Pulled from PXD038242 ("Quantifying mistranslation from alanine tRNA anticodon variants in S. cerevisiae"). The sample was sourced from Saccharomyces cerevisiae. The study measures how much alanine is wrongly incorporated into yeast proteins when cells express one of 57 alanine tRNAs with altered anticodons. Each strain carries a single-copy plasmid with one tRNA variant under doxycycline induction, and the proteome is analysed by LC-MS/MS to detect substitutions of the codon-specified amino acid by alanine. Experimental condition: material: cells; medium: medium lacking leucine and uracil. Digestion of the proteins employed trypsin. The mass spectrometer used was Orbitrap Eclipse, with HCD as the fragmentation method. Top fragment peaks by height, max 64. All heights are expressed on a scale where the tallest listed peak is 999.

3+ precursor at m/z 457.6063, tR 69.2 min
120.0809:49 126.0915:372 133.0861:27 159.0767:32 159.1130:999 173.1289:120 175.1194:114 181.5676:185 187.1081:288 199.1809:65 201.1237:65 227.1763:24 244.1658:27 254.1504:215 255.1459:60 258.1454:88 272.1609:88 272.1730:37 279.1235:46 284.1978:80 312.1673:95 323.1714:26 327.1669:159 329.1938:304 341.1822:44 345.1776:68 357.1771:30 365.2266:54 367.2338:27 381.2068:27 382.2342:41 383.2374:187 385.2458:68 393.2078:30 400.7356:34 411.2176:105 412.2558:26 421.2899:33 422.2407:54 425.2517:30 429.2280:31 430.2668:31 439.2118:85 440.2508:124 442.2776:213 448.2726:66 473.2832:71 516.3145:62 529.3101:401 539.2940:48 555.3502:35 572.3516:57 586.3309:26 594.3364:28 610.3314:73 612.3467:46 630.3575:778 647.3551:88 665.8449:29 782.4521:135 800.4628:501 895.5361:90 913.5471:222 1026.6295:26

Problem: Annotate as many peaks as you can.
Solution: 175.1194 (y1 +R), 272.1730 (y2 +P), 329.1938 (y3 +G), 442.2776 (y4 +L), 529.3101 (y5 +S), 630.3575 (y6 +T), 800.4628 (y7 +K(ac)), 400.7356 (y7++), 913.5471 (y8 +I), 1026.6295 (y9 +I), 187.1081 (b2 +SV), 258.1454 (b3 +A), 345.1776 (b4 +S), 255.1459 (y2-NH3), 312.1673 (y3-NH3), 425.2517 (y4-NH3), 612.3467 (y6-H2O), 782.4521 (y7-H2O), 895.5361 (y8-H2O), 448.2726 (y8-H2O++), 327.1669 (b4-H2O), 440.2508 (b5-H2O), 159.1130 (a2), 159.0767 (int(AS)), 173.1289 (int(SI-CO)), 199.1809 (int(II-CO)), 201.1237 (int(SI)), 227.1763 (int(II)), 244.1658 (int(K(ac)T-CO)), 254.1504 (int(K(ac)T-H2O)), 272.1609 (int(K(ac)T)), 284.1978 (int(IK(ac))), 367.2338 (int(IK(ac)T-H2O)), 385.2458 (int(IK(ac)T)), 126.0915 (imm. K(ac)-NH3)

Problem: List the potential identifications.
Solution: SVASIIK(ac)TSLGPR
Conf.: 99%